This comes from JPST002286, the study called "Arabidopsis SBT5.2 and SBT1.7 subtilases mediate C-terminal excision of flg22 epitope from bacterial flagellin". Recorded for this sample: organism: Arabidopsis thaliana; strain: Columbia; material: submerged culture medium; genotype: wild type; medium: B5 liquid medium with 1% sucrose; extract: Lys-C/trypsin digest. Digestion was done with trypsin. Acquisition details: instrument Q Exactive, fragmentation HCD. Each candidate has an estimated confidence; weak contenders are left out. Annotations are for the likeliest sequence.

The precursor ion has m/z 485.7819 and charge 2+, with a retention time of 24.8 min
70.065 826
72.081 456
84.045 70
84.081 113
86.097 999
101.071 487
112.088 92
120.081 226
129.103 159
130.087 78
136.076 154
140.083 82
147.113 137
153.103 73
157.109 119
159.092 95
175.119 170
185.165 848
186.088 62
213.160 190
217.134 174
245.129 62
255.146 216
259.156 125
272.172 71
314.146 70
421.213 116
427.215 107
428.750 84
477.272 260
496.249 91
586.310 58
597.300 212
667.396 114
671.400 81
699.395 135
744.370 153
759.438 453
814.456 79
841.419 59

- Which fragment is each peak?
  86.097 = L/I immonium, 70.065 = P immonium, 101.071 = Q immonium, 477.272 = p-NH3^2+, 120.081 = F immonium, 255.146 = y2-NH3, 175.119 = y1, 699.395 = b6, 157.109 = y1-H2O, 112.088 = R-NH3 immonium, 671.400 = a6, 814.456 = y7, 272.172 = y2, 84.045 = Q-NH3 immonium, 586.310 = b5

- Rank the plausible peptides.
  RFPQGLPR - 99%

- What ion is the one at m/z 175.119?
  For m/z 175.119, the assignment is y1: the last residue (R), charge 1+.